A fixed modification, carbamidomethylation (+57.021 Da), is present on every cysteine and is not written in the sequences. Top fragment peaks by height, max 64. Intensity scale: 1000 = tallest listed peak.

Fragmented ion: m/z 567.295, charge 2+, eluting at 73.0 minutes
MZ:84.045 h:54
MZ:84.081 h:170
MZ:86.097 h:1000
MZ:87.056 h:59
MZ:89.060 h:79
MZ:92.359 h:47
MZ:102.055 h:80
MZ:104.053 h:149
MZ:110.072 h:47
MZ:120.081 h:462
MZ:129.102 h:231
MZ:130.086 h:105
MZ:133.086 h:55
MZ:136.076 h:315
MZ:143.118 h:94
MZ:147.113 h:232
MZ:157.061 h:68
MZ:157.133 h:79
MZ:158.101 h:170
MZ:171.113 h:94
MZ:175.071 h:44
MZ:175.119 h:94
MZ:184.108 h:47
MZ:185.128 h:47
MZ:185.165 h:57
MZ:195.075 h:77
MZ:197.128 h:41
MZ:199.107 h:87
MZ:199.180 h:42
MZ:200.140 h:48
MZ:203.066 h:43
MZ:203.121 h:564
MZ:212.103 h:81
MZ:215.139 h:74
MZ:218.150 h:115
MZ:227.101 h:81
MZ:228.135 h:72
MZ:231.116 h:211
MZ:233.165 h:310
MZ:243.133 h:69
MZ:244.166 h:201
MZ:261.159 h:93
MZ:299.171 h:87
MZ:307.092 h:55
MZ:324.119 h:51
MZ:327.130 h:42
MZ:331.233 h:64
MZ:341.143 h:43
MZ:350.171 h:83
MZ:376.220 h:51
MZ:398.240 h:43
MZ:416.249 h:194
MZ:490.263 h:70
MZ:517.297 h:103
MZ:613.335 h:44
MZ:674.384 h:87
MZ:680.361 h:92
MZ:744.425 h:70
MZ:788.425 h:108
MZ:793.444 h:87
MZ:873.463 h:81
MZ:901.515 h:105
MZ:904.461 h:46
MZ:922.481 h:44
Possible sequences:
* NPELYGELAK	confident, 99%
Mods: none
Elemental formula: C51H80N12O17
Calculated monoisotopic mass: 1132.5764 Da
Backbone bonds with an ion: 7 of 9
Measured neutral mass: 1132.575 Da
Order not fixed by the main ion series: N1-P2, G6-E7
Marked peaks:
ion	m/z
y1	147.113
y2	218.150
y3	331.233
y5	517.297
y6	680.361
y7	793.444
y8	922.481
b2	212.103
b3	341.143
y1-H2O	129.102
y1-NH3	130.086
y2-H2O	200.140
b2-NH3	195.075
b3-NH3	324.119
a1	87.056
a2	184.108
immonium E-H2O	84.045
immonium K-NH3	84.081
immonium L/I	86.097
immonium E	102.055
immonium Y	136.076

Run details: Species sampled: Glycine max. Sample details: material: leaf; setting: growth chamber, vermiculite; time: 28 days after planting. The peptides result from digestion with trypsin. The instrument in this experiment was Q Exactive HF.